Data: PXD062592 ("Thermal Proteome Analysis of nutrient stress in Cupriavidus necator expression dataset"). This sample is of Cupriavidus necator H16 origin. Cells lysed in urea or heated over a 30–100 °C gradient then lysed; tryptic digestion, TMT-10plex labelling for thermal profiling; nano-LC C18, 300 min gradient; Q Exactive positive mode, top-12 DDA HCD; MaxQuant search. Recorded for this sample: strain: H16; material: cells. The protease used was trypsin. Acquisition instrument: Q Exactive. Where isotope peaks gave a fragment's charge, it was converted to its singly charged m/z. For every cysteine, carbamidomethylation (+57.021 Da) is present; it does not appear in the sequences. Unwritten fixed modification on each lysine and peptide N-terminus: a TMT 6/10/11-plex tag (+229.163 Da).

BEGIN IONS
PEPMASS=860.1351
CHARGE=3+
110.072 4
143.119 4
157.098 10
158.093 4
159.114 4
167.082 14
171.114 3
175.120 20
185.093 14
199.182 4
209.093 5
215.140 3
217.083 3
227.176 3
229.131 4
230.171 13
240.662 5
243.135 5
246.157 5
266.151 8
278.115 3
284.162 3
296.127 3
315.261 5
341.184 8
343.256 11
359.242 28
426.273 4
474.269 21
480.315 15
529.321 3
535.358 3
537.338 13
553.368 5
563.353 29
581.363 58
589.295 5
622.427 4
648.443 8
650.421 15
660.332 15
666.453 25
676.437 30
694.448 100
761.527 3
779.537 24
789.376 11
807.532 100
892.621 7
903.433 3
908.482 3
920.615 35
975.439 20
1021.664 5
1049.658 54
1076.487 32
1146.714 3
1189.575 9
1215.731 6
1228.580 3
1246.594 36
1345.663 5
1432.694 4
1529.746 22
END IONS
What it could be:
1. IHTLIIEPSVGLTDAEADDIAR - 99%
Mods: only the fixed ones
Formula: C110[13C]4H189N28[15N]O38
Monoisotopic mass: 2577.3853 Da
Error: -0.7 ppm
Intensity explained: 92%
Bond coverage: 20 of 21
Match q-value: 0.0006
From protein: Succinate--CoA ligase [ADP-forming] subunit beta (sucC, Q0KE75)
Organism: Cupriavidus necator
Neutral mass: 2577.383 Da
Order not shown by the fragments: D14-A15
Peak labels: {"immonium H": 110.072, "internal GL-CO": 143.119, "internal VG": 157.098, "y1-NH3": 158.093, "internal PS-H2O": 167.082, "internal GL": 171.114, "y1": 175.120, "internal PS": 185.093, "internal LI-CO": 199.182, "internal TL": 215.140, "internal TD": 217.083, "internal LI": 227.176, "y2-NH3": 229.131, "whole tag": 230.171, "b2^2+": 240.662, "internal IE": 243.135, "y2": 246.157, "internal PSV-H2O": 266.151, "internal PSV": 284.162, "a1": 315.261, "internal PSVG": 341.184, "b1": 343.256, "y3": 359.242, "y4": 474.269, "b2": 480.315, "a3": 553.368, "b3-H2O": 563.353, "b3": 581.363, "y5": 589.295, "y6": 660.332, "a4": 666.453, "b4-H2O": 676.437, "b4": 694.448, "a5": 779.537, "y7": 789.376, "b5": 807.532, "a6": 892.621, "b6": 920.615, "y9": 975.439, "a7": 1021.664, "b7": 1049.658, "y10": 1076.487, "b8": 1146.714, "y11": 1189.575, "b9-H2O": 1215.731, "y12-H2O": 1228.580, "y12": 1246.594, "y13": 1345.663, "y14": 1432.694, "y15": 1529.746}